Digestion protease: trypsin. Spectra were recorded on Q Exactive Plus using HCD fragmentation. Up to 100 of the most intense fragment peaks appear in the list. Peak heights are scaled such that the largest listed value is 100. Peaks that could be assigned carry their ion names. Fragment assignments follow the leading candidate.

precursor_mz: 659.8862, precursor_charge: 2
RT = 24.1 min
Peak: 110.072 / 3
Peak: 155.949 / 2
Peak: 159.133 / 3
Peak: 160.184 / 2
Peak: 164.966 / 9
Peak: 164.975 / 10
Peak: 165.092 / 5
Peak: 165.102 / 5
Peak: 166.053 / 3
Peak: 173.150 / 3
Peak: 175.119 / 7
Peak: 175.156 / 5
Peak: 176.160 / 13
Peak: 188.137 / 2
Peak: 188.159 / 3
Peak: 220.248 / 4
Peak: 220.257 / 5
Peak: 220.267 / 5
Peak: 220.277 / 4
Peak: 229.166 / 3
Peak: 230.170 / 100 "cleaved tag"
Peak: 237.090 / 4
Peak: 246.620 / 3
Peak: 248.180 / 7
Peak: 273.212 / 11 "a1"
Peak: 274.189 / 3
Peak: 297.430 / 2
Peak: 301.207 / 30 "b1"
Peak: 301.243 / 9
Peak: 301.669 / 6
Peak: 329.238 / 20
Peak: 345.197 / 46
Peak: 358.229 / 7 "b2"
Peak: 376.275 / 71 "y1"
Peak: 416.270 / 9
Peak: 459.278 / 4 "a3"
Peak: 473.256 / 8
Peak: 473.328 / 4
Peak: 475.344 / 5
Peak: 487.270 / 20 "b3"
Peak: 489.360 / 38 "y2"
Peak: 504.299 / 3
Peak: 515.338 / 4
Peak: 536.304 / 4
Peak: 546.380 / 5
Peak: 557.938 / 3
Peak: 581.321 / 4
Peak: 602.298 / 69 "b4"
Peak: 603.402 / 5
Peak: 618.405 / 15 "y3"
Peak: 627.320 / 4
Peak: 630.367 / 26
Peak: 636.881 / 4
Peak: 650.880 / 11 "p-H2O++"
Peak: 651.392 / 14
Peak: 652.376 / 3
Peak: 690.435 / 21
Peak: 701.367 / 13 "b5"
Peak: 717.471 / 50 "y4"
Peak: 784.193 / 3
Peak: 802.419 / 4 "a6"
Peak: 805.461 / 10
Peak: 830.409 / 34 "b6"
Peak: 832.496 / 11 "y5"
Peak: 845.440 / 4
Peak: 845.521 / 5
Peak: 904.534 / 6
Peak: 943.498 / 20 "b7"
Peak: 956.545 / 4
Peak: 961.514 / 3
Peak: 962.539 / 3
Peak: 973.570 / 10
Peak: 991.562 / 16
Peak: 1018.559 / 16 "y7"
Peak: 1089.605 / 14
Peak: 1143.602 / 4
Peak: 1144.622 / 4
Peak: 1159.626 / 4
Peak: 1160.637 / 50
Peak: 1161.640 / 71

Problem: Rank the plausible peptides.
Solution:
#1 [TMT6plex]-AGEDVEIK[TMT6plex] | 99%

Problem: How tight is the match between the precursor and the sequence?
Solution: Computed m/z 659.8846, giving +2.5 ppm error.

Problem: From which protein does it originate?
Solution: C4-dicarboxylate ABC transporter (DQK91_02575, A0A6P1ZQR8), residues 232 to 239.